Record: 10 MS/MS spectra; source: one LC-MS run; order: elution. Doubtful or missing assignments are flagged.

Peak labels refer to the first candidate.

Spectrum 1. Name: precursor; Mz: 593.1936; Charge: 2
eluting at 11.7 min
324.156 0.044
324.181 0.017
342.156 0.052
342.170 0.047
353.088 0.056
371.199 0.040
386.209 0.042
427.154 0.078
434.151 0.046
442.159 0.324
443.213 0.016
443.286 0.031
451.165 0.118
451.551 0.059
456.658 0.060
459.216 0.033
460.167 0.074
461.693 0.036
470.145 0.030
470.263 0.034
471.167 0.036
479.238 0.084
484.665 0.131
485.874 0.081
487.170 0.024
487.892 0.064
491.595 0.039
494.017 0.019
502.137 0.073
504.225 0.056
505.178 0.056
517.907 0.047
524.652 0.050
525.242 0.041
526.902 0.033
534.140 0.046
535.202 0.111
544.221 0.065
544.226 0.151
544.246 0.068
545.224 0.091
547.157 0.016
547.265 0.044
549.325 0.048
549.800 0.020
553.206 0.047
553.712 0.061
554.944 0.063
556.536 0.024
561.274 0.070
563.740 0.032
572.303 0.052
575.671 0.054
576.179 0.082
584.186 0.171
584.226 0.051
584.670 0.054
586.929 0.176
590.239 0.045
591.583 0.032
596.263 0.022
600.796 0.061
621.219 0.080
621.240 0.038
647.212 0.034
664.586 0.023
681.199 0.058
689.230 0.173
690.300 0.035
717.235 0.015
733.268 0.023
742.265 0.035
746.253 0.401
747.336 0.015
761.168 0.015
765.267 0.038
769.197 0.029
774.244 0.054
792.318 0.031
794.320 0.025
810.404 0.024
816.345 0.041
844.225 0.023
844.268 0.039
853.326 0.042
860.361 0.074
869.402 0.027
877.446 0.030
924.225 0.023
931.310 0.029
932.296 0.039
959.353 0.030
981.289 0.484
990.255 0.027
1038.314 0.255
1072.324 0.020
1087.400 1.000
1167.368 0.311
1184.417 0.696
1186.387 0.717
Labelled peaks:
342.156 → b3
442.159 → y7-H3PO4 2+
487.170 → y3-H2O
505.178 → y3
584.186 → precursor-H2O 2+
584.670 → precursor-NH3 2+
681.199 → b6
689.230 → y5-H3PO4
746.253 → y6-H3PO4
769.197 → y5-H2O
844.225 → y6
924.225 → b7
981.289 → y7
1038.314 → y8
Top candidate: FGHGS(+79.97)DY(+79.97)SR
Certainty: probable
Cleavages seen: 5 of 8
Source protein: SAFB-like transcription modulator (SLTM, Q9NWH9)
Neutral mass: 1184.373 Da
Stretches of unproven order: G4-D6, S8-R9

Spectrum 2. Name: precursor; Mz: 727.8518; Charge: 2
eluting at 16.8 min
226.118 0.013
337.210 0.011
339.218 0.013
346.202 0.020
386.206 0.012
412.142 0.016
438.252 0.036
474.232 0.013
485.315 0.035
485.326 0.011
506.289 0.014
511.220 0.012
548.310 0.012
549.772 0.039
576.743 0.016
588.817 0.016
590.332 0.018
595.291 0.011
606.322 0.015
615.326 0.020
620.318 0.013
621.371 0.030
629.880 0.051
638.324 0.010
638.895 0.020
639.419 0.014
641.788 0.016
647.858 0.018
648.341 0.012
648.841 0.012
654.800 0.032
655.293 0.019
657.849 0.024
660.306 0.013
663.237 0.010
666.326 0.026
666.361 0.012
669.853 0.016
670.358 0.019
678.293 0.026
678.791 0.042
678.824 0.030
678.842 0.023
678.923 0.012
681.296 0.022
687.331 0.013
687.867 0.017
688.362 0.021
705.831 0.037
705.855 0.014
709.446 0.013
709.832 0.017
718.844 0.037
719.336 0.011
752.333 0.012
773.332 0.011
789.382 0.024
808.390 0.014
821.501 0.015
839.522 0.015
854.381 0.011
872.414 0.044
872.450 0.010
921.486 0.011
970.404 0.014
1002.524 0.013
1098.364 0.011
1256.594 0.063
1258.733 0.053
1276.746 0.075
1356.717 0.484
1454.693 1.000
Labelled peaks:
346.202 → b6-H3PO4 2+
438.252 → b4-H3PO4
485.315 → y4
654.800 → b10 2+
666.326 → y5
718.844 → precursor-H2O 2+
719.336 → precursor-NH3 2+
789.382 → b6
821.501 → y7-H3PO4
872.414 → b7-H3PO4
970.404 → b7
1002.524 → y8-H3PO4
1256.594 → y9
1454.693 → precursor
Top candidate: TPRT(+79.97)PRT(+79.97)PQLK
Certainty: favoured
Other candidates: T(+79.97)PRTPRT(+79.97)PQLK - outside chance
Positional isomers that this scan does not fully resolve.
Source protein: La-related protein 1 (LARP1, Q6PKG0)
Neutral mass: 1453.689 Da

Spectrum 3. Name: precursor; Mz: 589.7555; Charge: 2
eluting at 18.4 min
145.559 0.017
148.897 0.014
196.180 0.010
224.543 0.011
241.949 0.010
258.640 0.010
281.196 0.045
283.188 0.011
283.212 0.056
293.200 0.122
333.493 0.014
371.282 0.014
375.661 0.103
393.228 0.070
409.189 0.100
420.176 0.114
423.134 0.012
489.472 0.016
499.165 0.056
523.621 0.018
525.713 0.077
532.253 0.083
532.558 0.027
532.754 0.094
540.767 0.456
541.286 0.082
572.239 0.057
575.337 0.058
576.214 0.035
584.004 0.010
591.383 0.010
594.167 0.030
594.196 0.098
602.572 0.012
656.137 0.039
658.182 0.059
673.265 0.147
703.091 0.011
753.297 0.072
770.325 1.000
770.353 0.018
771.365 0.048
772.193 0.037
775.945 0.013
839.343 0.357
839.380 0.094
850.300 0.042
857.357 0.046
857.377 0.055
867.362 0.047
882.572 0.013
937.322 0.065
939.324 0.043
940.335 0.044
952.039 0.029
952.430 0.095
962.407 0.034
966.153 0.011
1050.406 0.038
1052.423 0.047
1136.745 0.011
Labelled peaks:
409.189 → b3
420.176 → y7-H3PO4 2+
525.713 → y8 2+
540.767 → precursor-H3PO4 2+
576.214 → y4
673.265 → y5
753.297 → y6-NH3
770.325 → y6
839.343 → y7-H3PO4
937.322 → y7
952.430 → y8-H3PO4
1050.406 → y8
Top candidate: KIS(+79.97)PPSY(+79.97)AR
Certainty: secure
Cleavages seen: 5 of 8
Source protein: CLK4-associating serine/arginine rich protein (CLASRP, Q8N2M8)
Neutral mass: 1177.496 Da
Stretches of unproven order: S6-R9

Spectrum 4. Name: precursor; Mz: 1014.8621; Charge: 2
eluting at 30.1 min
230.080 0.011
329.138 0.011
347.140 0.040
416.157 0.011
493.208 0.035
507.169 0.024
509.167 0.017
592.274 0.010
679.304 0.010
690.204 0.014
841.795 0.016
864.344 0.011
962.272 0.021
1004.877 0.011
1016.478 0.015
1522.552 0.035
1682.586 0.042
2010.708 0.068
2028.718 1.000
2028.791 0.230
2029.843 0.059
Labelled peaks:
347.140 → b3
493.208 → y4
507.169 → b4
592.274 → y5
679.304 → y6
841.795 → y13 2+
962.272 → b7
1522.552 → y12
1682.586 → y13
2028.718 → precursor
Top candidate: C(+57.02)SVC(+57.02)PDY(+79.97)DLC(+57.02)SVC(+57.02)EGK
Certainty: probable
Cleavages seen: 6 of 15
Source protein: Sequestosome-1 (SQSTM1, Q13501)
Neutral mass: 2027.710 Da
Stretches of unproven order: C1-V3, P5-Y7, D8-C10, C13-K16

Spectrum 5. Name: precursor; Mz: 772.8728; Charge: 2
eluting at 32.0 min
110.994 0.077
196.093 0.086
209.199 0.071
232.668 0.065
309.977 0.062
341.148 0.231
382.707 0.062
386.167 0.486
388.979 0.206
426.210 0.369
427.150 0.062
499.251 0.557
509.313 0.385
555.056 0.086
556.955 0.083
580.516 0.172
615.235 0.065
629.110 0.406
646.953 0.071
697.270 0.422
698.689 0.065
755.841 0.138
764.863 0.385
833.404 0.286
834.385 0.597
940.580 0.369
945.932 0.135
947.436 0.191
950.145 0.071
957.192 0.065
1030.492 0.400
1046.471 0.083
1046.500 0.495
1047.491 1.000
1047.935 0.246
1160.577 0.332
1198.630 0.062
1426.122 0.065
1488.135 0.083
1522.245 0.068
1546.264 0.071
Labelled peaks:
386.167 → b4
499.251 → b5
947.436 → y8
1046.500 → y9
Top candidate: GDNVLVNTY(+79.97)SGVVK
Certainty: uncertain
Neutral mass: 1543.731 Da

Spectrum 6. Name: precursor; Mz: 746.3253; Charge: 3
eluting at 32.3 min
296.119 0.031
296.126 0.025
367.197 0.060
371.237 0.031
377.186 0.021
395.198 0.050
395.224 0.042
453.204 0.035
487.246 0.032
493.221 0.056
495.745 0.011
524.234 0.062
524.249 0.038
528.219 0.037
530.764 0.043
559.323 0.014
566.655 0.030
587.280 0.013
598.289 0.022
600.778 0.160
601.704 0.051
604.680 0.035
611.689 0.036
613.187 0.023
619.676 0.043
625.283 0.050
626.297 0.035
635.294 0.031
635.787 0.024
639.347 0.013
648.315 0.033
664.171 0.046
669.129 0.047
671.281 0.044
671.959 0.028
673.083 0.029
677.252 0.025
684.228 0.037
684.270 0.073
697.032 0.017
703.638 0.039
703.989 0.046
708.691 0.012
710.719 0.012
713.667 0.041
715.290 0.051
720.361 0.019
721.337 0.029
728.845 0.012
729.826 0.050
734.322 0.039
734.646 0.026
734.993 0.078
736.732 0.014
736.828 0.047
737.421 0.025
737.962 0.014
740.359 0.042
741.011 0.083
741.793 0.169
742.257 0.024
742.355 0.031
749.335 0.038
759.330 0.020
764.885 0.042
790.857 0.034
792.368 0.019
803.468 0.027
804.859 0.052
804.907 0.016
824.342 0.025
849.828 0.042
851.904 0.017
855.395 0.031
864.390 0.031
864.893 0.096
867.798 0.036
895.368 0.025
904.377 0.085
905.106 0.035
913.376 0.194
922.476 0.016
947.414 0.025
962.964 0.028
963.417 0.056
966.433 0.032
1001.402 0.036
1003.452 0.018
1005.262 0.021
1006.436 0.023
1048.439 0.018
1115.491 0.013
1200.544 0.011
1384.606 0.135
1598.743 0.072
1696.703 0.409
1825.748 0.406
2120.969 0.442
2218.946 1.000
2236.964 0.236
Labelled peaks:
296.126 → b3-NH3
395.198 → b4-NH3
493.221 → y3
524.234 → b5-NH3
600.778 → y10 2+
625.283 → b6-NH3
635.294 → y11-H3PO4 2+
684.270 → y11 2+
703.638 → y18 3+
713.667 → precursor-H3PO4 3+
721.337 → y5
741.793 → y12 2+
749.335 → y13-H3PO4 2+
864.390 → y15-H3PO4 2+
904.377 → y15-H2O 2+
913.376 → y15 2+
1006.436 → y17 2+
1200.544 → y10
1384.606 → y12-H3PO4
1598.743 → y14-H3PO4
1696.703 → y14
1825.748 → y15
2236.964 → precursor
Top candidate: QPSVETLDS(+79.97)PTGSHVEWC(+57.02)K
Certainty: secure
Cleavages seen: 9 of 18
Source protein: Phosphatidylinositol-3-phosphate phosphatase MTMR1 (MTMR1, Q13613)
Neutral mass: 2235.954 Da
Stretches of unproven order: S3-V4, T6-L7, P10-H14, V15-E16, W17-K19

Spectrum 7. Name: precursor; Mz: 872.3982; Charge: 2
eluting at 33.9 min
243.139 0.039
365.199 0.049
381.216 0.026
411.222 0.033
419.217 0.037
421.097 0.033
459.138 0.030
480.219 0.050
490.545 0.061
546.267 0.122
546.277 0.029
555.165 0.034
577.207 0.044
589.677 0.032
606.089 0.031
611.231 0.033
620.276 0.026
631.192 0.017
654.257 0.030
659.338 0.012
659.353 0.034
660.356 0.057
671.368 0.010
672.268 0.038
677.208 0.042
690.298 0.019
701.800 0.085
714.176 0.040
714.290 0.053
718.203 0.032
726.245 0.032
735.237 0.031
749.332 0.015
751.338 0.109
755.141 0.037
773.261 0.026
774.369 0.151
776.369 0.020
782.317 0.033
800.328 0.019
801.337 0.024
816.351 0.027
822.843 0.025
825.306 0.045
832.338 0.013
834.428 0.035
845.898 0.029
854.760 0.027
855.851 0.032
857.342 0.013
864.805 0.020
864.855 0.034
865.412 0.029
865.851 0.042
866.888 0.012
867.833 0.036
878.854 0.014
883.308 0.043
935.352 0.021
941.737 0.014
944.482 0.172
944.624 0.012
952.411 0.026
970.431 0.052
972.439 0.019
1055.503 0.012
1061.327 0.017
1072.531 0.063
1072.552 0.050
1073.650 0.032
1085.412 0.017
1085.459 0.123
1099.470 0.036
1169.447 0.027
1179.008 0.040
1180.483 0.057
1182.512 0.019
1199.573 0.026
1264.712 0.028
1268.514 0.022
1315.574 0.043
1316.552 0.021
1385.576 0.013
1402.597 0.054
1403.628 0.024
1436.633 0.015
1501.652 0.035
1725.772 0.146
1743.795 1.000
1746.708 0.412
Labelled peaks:
411.222 → b4-H2O
546.267 → y4
654.257 → b5-H2O
659.353 → y5
672.268 → b5
701.800 → y11 2+
751.338 → y12 2+
774.369 → y6
782.317 → b6-H2O
800.328 → b6
857.342 → b7
944.482 → y8
952.411 → b8-H2O
970.431 → b8
1055.503 → y9-NH3
1072.531 → y9
1085.459 → b9
1315.574 → y10
1385.576 → y11-NH3
1402.597 → y11
1501.652 → y12
1743.795 → precursor
Top candidate: LEVSY(+79.97)QGLDIENQR
Certainty: secure
Cleavages seen: 9 of 13
Source protein: Girdin (CCDC88A, Q3V6T2)
Neutral mass: 1742.782 Da
Stretches of unproven order: L1-E2, E11-R14

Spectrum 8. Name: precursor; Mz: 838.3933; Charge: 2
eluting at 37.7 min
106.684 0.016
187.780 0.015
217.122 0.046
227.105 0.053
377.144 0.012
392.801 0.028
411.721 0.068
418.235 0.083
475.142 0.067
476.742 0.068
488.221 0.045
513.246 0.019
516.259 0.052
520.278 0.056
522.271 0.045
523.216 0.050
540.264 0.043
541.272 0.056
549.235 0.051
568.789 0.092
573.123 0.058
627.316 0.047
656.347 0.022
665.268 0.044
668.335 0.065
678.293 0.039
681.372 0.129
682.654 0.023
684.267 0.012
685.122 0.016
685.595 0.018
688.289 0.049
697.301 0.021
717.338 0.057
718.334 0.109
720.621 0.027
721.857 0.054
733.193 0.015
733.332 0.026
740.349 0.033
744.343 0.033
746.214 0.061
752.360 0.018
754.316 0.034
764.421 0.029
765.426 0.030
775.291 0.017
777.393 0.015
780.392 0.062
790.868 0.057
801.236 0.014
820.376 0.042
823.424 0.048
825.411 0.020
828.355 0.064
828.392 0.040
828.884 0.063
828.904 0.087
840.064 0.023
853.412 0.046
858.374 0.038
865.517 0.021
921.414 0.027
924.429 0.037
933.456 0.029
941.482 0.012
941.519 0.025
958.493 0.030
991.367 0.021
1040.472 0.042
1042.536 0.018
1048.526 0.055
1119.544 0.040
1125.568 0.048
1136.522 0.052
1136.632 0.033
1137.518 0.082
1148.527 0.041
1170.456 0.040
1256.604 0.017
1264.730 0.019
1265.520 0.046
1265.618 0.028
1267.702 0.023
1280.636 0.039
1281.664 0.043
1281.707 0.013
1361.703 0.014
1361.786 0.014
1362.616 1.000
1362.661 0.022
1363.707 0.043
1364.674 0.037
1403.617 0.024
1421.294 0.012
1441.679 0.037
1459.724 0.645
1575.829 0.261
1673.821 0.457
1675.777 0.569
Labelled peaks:
217.122 → y2
540.264 → b5
656.347 → y6-H3PO4
668.335 → y12-H3PO4 2+
717.338 → y12 2+
754.316 → y6
941.482 → y8-H3PO4
1136.522 → y9
1361.703 → b12-H3PO4
1362.616 → y11
1441.679 → b12-H2O
1675.777 → precursor
Top candidate: ELAPEPWVERAT(+79.97)PT
Certainty: favoured
Other candidates: ELAPEPWVERATPT(+79.97) - outside chance
Positional isomers that this scan does not fully resolve.
Source protein: Protein HGH1 homolog (HGH1, Q9BTY7)
Neutral mass: 1674.772 Da

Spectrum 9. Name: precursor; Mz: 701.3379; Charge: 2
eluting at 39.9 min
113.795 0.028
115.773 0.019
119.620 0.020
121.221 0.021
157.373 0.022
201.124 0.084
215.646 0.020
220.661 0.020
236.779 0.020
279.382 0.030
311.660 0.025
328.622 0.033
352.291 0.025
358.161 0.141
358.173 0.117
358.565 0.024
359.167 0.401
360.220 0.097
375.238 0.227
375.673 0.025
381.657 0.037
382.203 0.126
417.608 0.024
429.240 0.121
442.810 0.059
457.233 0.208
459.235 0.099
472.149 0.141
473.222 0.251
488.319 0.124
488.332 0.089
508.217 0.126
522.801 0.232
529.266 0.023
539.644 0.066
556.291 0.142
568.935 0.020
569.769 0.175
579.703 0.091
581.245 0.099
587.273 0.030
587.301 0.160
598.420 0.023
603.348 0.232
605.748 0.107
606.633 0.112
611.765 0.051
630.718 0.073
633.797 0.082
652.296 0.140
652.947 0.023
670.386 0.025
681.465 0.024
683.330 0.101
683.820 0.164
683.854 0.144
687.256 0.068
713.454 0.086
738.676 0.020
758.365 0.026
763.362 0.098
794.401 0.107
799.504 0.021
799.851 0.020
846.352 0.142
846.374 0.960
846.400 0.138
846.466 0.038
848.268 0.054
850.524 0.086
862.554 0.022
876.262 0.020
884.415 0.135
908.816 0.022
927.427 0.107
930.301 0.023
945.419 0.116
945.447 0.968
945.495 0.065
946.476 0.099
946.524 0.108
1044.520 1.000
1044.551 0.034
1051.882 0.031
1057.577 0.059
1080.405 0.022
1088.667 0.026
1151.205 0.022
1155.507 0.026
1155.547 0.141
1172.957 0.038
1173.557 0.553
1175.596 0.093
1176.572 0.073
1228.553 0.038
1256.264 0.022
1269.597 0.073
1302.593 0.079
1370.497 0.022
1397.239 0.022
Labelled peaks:
201.124 → a2
358.161 → b3
375.238 → y3
457.233 → b4
472.149 → internal-Y(+79.97)DL
473.222 → y7 2+
488.319 → y4
556.291 → b5
587.273 → y9 2+
603.348 → y5
846.374 → y6
927.427 → y7-H2O
945.447 → y7
1044.520 → y8
1155.547 → y9-H2O
1173.557 → y9
1302.593 → y10
Top candidate: VEEVVY(+79.97)DLSIR
Certainty: secure
Cleavages seen: 8 of 10
Source protein: Translin (TSN, Q15631)
Neutral mass: 1400.661 Da
Stretches of unproven order: S9-R11

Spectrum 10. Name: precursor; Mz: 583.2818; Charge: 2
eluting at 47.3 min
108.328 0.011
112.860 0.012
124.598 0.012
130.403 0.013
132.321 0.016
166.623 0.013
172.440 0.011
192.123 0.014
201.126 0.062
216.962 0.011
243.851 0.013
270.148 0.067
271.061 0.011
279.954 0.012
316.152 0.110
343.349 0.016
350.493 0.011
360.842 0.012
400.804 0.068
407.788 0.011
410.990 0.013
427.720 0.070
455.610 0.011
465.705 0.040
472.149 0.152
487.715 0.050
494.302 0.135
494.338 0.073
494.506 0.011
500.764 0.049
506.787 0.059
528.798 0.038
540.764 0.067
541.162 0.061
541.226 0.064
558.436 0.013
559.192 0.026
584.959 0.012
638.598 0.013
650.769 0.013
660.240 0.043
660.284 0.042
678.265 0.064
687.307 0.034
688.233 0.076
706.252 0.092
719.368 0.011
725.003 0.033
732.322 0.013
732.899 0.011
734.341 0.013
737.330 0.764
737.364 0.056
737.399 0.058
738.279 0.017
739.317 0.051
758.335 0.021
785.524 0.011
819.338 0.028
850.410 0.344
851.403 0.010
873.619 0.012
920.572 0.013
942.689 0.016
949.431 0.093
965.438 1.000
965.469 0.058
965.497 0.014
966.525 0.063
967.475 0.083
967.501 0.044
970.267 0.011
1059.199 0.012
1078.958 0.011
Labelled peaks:
201.126 → b2
316.152 → b3
472.149 → internal-DIY(+79.97)
494.302 → y4
737.330 → y5
850.410 → y6
965.438 → y7
Top candidate: SLDIY(+79.97)SFIK
Certainty: probable
Cleavages seen: 4 of 8
Source protein: Translation initiation factor eIF2B subunit gamma (EIF2B3, Q9NR50)
Neutral mass: 1164.549 Da
Stretches of unproven order: S1-L2, S6-K9

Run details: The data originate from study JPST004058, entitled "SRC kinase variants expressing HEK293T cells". The sample analysed here came from Homo sapiens. Digestion of the proteins employed trypsin.